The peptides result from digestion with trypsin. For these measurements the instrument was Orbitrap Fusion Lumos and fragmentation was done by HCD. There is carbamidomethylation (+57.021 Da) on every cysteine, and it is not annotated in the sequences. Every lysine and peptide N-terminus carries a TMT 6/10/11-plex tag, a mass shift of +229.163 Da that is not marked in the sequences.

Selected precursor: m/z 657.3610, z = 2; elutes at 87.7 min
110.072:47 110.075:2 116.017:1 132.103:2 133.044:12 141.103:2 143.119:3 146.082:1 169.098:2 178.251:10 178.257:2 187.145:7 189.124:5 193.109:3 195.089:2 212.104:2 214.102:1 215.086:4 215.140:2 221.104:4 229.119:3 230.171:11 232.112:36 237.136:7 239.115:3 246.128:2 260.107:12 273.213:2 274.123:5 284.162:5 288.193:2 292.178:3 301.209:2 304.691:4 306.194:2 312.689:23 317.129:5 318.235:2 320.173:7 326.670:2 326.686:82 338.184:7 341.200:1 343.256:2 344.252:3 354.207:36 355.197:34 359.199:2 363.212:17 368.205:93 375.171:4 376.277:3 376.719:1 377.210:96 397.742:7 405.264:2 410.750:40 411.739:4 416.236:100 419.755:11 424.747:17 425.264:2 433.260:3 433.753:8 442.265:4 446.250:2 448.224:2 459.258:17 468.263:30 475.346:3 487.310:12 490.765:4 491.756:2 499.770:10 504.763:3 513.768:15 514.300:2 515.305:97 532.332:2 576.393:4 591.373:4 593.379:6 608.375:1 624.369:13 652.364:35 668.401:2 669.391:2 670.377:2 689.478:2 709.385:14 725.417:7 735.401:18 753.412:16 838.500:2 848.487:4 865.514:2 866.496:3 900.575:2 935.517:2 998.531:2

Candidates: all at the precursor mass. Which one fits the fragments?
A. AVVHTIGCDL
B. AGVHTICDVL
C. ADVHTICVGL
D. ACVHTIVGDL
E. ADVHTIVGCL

Answer: C, ADVHTICVGL.

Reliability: very strong, 99%
Assignments:
  110.072 immonium H
  132.103 y1
  133.044 immonium C(cam)
  187.145 int. TI-CO
  189.124 y2
  215.140 int. TI
  221.104 int. HT-H2O
  230.171 whole tag
  232.112 int. CV-CO
  237.136 int. VH
  239.115 int. HT
  246.128 int. IC-CO
  260.107 int. CV
  273.213 a1
  274.123 int. IC
  288.193 y3
  301.209 b1
  317.129 int. CVG
  320.173 int. VHT-H2O
  338.184 int. VHT
  368.205 b5-H2O++
  375.171 int. TIC
  377.210 b5++
  416.236 b2
  424.747 b6-H2O++
  433.753 b6++
  448.224 y4
  487.310 a3
  504.763 b7-H2O++
  513.768 b7++
  515.305 b3
  624.369 a4
  652.364 b4
  725.417 a5
  735.401 b5-H2O
  753.412 b5
  838.500 a6
  848.487 b6-H2O
  866.496 b6